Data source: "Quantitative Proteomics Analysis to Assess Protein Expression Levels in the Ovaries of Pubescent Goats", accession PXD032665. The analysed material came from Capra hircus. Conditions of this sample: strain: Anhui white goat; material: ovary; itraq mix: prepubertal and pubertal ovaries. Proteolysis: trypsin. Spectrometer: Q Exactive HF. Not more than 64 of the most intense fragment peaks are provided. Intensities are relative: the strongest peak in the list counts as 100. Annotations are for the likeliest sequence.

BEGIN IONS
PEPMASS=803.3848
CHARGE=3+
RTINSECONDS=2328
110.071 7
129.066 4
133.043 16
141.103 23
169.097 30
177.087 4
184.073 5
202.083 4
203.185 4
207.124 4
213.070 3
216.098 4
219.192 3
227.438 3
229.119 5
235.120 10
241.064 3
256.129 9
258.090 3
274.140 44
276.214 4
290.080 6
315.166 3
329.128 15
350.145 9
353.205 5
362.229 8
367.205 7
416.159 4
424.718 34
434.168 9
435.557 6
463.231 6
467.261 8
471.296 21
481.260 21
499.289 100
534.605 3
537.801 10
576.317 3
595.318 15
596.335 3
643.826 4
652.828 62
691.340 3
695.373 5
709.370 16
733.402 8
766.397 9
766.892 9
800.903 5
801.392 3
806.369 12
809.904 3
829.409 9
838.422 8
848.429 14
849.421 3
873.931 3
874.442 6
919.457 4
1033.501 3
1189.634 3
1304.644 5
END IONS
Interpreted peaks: 177.087 = y2 | 274.140 = y3 | 434.168 = y4 | 499.289 = b1 | 596.335 = b2 | 733.402 = b3 | 367.205 = b3++ | 848.429 = b4 | 424.718 = b4++ | 481.260 = b5++ | 537.801 = b6++ | 1189.634 = b7 | 595.318 = b7++ | 1304.644 = b8 | 652.828 = b8++ | 709.370 = b9++ | 766.397 = b10++ | 809.904 = b11++ | 838.422 = b12++ | 873.931 = b13++ | 256.129 = y3-H2O | 416.159 = y4-H2O | 643.826 = b8-H2O++ | 800.903 = b11-H2O++ | 801.392 = b11-NH3++ | 829.409 = b12-H2O++ | 471.296 = a1 | 129.066 = int GA | 141.103 = int PA-CO | 169.097 = int PA | 184.073 = int NS-H2O | 202.083 = int NS | 207.124 = int PH-CO | 216.098 = int SGA | 229.119 = int DI | 235.120 = int PH | 258.090 = int C(+57.02)P | 290.080 = int EC(+57.02) | 315.166 = int INS | 329.128 = int C(+57.02)PA | 350.145 = int PHD | 463.231 = int PHDI | 691.340 = int PHDIID | 110.071 = immonium H | 133.043 = immonium C(cam) | 766.892 = b10++ M+1
Candidate: (+304.21)-H(+57.02)PHDIIDDINSGAVEC(+57.02)PAS, fairly confident, 90%
Mods: an iTRAQ 8-plex tag on the N-terminus, carbamidomethylation on H1 and carbamidomethylation on C16 | Calculated mass: 2407.1381 Da | Explained intensity: 87% | Bonds covered: 16 of 18 | Neutral mass: 2407.133 Da | Order taken from the database: V14-E15, A18-S19